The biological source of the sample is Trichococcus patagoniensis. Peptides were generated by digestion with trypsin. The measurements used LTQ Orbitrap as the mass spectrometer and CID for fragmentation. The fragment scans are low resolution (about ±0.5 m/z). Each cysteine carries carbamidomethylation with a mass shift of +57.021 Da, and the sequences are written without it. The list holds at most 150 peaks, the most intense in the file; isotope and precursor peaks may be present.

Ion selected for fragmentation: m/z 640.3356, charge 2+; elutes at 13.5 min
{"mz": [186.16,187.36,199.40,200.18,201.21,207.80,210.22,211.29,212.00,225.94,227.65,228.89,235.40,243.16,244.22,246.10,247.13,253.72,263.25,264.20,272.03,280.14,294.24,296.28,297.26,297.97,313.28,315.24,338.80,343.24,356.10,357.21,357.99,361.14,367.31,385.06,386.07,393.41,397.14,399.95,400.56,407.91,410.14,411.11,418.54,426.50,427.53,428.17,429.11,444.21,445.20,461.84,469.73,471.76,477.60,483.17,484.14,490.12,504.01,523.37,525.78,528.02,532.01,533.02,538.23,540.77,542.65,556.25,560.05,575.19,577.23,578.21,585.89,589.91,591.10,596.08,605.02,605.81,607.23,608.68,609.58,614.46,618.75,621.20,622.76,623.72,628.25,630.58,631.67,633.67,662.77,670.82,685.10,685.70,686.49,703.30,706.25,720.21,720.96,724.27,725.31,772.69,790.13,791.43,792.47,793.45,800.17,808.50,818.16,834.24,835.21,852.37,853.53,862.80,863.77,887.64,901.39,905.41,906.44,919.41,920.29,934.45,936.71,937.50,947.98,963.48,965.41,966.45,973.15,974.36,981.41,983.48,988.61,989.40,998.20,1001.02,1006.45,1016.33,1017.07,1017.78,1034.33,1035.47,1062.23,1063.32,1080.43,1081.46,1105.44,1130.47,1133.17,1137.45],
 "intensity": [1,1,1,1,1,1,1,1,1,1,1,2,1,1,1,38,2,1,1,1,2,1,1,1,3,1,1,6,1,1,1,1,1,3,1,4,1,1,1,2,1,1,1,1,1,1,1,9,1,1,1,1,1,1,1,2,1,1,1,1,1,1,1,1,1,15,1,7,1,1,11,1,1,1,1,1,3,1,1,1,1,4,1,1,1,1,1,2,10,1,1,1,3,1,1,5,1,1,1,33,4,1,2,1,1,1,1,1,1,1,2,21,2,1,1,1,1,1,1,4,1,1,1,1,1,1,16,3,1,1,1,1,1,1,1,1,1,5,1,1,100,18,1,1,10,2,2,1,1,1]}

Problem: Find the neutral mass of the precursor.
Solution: 1278.657 Da, i.e. (m/z − 1.00728) × 2.

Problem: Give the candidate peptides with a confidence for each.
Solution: AKDIKFSEDAR
Probability: 99%
Alternative assignments: nothing close

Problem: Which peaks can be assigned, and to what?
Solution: 246.10 [y2]; 297.26 [b3-H2O]; 315.24 [b3]; 361.14 [y3]; 428.17 [b4]; 429.11 [b4 iso1]; 483.17 [y8^2]; 540.77 [y9^2]; 556.25 [b5]; 577.23 [y5]; 578.21 [y5 iso1]; 605.02 [y10^2]; 703.30 [b6]; 724.27 [y6]; 725.31 [y6 iso1]; 852.37 [y7]; 853.53 [y7 iso1]; 919.41 [b8]; 920.29 [b8 iso1]; 965.41 [y8]; 966.45 [y8 iso1]; 1016.33 [b9-H2O]; 1034.33 [b9]; 1035.47 [b9 iso1]; 1080.43 [y9]; 1081.46 [y9 iso1]

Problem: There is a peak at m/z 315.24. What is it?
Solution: That peak, m/z 315.24, is b3: the first 3 residues (AKD), charge 1+.

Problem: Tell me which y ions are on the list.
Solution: y2, y3, y5, y6, y7, y8, y9 and y10.

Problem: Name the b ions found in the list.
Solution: b3, b4, b5, b6, b8 and b9.